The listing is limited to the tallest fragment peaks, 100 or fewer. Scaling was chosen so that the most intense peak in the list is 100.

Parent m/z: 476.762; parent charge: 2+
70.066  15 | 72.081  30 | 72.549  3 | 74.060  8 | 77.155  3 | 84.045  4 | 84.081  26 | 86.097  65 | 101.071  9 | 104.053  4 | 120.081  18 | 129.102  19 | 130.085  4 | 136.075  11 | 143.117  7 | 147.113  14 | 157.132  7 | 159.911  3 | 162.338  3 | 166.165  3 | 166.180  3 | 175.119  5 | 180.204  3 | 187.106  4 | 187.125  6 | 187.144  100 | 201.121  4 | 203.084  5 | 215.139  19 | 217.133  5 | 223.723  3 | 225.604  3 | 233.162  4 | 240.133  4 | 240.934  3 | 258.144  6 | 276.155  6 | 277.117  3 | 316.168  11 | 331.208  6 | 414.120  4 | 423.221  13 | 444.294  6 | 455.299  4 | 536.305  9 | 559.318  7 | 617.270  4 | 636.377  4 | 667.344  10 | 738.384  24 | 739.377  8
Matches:
- TLAMIFEK (99%)
Modifications: none | Formula: C44H73N9O12S | Monoisotopic mass: 951.5099 Da | Explained intensity: 66% | Cleavages seen: 6 of 7 | Protein's organism: Bacillus atrophaeus | Measured neutral mass: 951.509 Da
What each peak is:
* 74.060 = a1+
* 84.045 = Imm-E-H2O
* 84.081 = Imm-K-NH3
* 86.097 = Imm-L/I
* 104.053 = Imm-M
* 120.081 = Imm-F
* 129.102 = y1-H2O+
* 130.085 = y1-NH3+
* 147.113 = y1+
* 187.144 = a2+
* 203.084 = int(AM)
* 215.139 = b2+
* 258.144 = y2-H2O+
* 276.155 = y2+
* 277.117 = int(FE)
* 316.168 = int(LAM)
* 423.221 = y3+
* 536.305 = y4+
* 667.344 = y5+
* 738.384 = y6+

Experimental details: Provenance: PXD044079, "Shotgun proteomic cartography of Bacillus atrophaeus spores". Derived from Bacillus atrophaeus ATCC 9372. Conditions of this sample: strain: ATCC 9372; material: spores; extract: SDS-PAGE single band, trypsin digest. Digestion of the proteins employed trypsin. The data come from Q Exactive HF.